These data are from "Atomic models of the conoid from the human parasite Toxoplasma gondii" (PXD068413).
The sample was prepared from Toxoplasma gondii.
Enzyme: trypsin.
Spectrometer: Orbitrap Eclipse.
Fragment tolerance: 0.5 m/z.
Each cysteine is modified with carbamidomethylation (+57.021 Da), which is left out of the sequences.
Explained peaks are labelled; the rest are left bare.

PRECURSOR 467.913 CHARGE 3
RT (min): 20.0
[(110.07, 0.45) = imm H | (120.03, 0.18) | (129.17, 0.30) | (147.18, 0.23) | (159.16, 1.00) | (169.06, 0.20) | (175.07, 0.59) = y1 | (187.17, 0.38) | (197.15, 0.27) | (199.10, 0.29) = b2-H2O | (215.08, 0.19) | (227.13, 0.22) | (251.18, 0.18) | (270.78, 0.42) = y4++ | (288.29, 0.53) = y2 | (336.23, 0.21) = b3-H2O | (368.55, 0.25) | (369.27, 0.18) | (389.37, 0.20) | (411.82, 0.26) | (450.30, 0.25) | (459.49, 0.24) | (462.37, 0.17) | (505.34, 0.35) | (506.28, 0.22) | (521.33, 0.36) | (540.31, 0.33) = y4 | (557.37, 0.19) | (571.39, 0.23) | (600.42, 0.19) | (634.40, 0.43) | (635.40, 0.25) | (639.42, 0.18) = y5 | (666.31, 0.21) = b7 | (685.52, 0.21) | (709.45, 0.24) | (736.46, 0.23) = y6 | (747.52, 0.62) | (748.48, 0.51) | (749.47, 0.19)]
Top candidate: ESHLGAAPVHDLR
Confidence in the match: fairly confident
Other contenders: n/a
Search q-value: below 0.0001 | Protein's organism: Toxoplasma gondii | Order taken from the database: E1-A7, H10-D11